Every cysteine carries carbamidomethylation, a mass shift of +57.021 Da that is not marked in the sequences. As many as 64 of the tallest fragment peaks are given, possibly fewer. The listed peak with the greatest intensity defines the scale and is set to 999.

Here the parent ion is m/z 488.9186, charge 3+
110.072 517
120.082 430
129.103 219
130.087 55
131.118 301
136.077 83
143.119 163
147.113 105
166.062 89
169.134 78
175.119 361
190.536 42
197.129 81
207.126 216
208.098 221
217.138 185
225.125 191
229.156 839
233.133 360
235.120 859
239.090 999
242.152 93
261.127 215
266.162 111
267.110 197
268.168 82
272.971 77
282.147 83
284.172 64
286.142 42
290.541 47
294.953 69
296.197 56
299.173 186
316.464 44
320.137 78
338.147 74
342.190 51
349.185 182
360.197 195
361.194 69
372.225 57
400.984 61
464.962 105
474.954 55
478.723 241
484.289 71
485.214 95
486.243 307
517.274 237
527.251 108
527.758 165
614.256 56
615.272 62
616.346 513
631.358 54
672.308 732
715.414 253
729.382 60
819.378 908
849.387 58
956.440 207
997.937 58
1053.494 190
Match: LQGLPHFGEHSSR, 99%
Mods: none
Molecular formula: C64H97N21O19
Precursor error: +4.8 ppm
Share of listed intensity explained: 37%
From protein: DNA-directed DNA/RNA polymerase mu (POLM, Q9NP87)
Species: Homo sapiens
Neutral mass: 1463.734 Da
Matched peaks:
110.072,Imm-H
120.082,Imm-F
175.119,y1
225.125,b2-NH3
242.152,b2
268.168,int. GLP
282.147,b3-NH3
299.173,b3
349.185,y3
478.723,y8++
486.243,y4
527.251,y9++
672.308,y6
819.378,y7
956.440,y8
1053.494,y9

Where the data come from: Source organism: Homo sapiens. Dissociation method: HCD.